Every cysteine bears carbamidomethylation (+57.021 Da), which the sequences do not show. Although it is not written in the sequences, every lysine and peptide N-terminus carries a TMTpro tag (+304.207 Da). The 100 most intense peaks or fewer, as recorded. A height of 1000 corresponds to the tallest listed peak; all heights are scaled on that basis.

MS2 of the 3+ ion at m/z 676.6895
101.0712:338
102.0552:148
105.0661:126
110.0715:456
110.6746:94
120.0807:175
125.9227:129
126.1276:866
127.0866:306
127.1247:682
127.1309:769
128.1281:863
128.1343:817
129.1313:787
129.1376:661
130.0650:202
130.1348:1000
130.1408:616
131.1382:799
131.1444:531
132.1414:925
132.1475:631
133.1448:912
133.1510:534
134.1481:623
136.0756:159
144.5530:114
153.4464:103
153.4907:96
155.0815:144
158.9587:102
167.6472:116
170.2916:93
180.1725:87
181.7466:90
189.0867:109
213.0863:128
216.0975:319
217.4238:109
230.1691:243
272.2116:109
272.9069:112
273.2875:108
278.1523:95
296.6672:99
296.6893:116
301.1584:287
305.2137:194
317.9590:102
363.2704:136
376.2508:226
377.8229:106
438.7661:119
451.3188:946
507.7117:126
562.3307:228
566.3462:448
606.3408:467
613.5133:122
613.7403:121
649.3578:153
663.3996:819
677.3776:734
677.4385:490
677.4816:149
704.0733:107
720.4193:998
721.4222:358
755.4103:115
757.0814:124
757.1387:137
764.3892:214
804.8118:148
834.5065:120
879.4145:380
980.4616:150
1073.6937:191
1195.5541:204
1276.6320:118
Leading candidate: AWSDDTSQLGPDK (prob. 99%)
Mods: only the fixed ones
Taxon: Homo sapiens
Matched peaks:
451.3188	y1 +K
566.3462	y2 +D
663.3996	y3 +P
720.4193	y4 +G
376.2508	b1 +A
562.3307	b2 +W
649.3578	b3 +S
764.3892	b4 +D
879.4145	b5 +D
980.4616	b6 +T
1195.5541	b8 +SQ
127.0866	internal GP-CO
155.0815	internal GP
189.0867	internal TS
213.0863	internal PD
216.0975	internal SQ
101.0712	imm(Q)
305.2137	tag ion
126.1276	reporter
127.1247	reporter
127.1309	reporter
128.1281	reporter
128.1343	reporter
129.1313	reporter
129.1376	reporter
130.1348	reporter
130.1408	reporter
131.1382	reporter
131.1444	reporter
132.1414	reporter
132.1475	reporter
133.1448	reporter
133.1510	reporter
134.1481	reporter
721.4222	y4 M+1

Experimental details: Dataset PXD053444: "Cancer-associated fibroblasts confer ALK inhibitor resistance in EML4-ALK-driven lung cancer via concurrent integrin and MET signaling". Derived from Homo sapiens. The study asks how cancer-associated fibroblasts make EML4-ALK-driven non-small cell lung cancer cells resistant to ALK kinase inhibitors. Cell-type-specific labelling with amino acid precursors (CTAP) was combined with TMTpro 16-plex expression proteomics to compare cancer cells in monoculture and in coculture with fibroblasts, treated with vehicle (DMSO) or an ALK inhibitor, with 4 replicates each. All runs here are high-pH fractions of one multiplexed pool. Experimental condition: run type: fraction series; extract: whole proteome (no phospho-enrichment); tmt channels: vehicle (DMSO) or ALK inhibitor (AL1), monoculture or coculture with fibroblasts, 4 replicates each; fraction: 11. enzyme=trypsin. Fragment spectra were generated by HCD and measured on Q Exactive.